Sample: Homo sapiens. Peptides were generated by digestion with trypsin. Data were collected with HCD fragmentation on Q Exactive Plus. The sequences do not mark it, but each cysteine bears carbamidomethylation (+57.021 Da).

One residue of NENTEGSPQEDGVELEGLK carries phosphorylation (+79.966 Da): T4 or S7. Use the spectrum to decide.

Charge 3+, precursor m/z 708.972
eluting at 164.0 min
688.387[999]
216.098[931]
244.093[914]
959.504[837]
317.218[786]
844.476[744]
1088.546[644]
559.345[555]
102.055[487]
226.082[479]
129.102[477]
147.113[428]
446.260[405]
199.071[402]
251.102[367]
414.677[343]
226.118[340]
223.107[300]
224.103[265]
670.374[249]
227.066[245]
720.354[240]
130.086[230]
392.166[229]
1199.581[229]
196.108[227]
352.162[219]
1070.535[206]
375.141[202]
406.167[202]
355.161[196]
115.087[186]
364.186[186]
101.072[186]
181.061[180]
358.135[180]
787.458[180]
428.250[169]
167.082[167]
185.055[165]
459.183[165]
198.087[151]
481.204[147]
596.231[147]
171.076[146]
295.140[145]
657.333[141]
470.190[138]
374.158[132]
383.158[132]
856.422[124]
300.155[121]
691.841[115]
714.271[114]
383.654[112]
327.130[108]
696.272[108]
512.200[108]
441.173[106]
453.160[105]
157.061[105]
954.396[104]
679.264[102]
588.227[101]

b4 at 459.183 and b5 at 588.227 can be explained by S7 but not by T4. Site assignment: S7 (NENTEGS(ph)PQEDGVELEGLK).

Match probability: 0.99
Peak labels: 688.387 [y6]; 216.098 [a2]; 244.093 [b2]; 959.504 [y9]; 317.218 [y3]; 844.476 [y8]; 1088.546 [y10]; 559.345 [y5]; 102.055 [immonium E]; 226.082 [b2-H2O]; 129.102 [y1-H2O]; 147.113 [y1]; 446.260 [y4]; 226.118 [internal-PQ]; 670.374 [y6-H2O]; 227.066 [b2-NH3]; 720.354 [y14-H3PO4++]; 130.086 [y1-NH3]; 1199.581 [y11-NH3]; 1070.535 [y10-H2O]; 355.161 [internal-PQE]; 101.072 [immonium Q]; 358.135 [b3]; 787.458 [y7]; 428.250 [y4-H2O]; 459.183 [b4]; 657.333 [y12++]; 470.190 [internal-PQED]; 300.155 [internal-LEG]; 691.841 [y13-H3PO4++]; 714.271 [b7-H3PO4]; 441.173 [b4-H2O]; 588.227 [b5]